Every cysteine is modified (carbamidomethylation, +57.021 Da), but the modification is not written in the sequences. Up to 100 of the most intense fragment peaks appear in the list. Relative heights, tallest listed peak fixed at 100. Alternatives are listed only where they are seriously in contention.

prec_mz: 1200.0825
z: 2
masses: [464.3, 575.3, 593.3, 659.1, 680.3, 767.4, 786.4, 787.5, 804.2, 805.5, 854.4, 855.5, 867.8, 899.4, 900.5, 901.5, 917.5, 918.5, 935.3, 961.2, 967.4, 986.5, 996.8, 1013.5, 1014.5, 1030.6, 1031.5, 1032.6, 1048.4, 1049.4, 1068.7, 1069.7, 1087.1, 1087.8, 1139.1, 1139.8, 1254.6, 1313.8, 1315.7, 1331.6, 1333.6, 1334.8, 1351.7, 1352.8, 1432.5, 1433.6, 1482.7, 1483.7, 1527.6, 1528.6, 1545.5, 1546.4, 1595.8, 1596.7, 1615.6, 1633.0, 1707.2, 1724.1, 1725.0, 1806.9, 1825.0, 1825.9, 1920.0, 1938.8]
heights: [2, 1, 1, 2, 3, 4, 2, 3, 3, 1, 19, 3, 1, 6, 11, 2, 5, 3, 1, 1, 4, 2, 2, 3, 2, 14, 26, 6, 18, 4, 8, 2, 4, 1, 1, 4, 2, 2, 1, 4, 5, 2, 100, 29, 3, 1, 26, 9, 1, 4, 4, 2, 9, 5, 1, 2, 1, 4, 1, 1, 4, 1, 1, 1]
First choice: ILYANTQLMPDATISSSETGMR
Reliability: 99%
Modifications: none; Monoisotopic mass: 2398.1508 Da; Bonds covered: 13 of 21; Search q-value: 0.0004; Protein match: DNA integrity scanning protein DisA (disA, P37573); Organism: Bacillus subtilis; Neutral mass: 2398.150 Da
Peak labels: 464.3 y4, 680.3 y6, 767.4 y7, 787.5 b7-NH3, 854.4 y8, 855.5 y8+i, 899.4 b8-H2O, 900.5 b8-NH3, 901.5 b8-NH3+i, 917.5 b8, 918.5 b8+i, 967.4 y9, 1030.6 b9-H2O, 1031.5 b9-NH3, 1032.6 b9-NH3+i, 1048.4 b9, 1049.4 b9+i, 1068.7 y10, 1069.7 y10+i, 1087.1 y20(2+), 1139.8 y11, 1313.8 b12-H2O, 1331.6 b12, 1333.6 y13-H2O, 1351.7 y13, 1352.8 y13+i, 1432.5 b13, 1433.6 b13+i, 1482.7 y14, 1483.7 y14+i, 1528.6 b14-NH3, 1595.8 y15, 1596.7 y15+i, 1724.1 y16, 1725.0 y16+i, 1825.0 y17, 1825.9 y17+i

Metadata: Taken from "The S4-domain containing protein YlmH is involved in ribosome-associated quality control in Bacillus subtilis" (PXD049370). This one is from Bacillus subtilis subsp. subtilis str. 168. FLAG-tagged protein pulled down with anti-FLAG M2 beads from LB-grown cells, SDS-PAGE, in-gel trypsin digestion, C18 cleanup; Easy-nLC 1200, 50 cm C18 column, 60 min gradient, Q Exactive Plus, HCD, label-free. Conditions of this sample: strain: 168; material: cells; medium: LB; extract: anti-FLAG affinity pull-down, in-gel tryptic digest. Enzyme used for proteolysis: trypsin. Data were collected on Q Exactive Plus. Fragment tolerance: 0.5 m/z.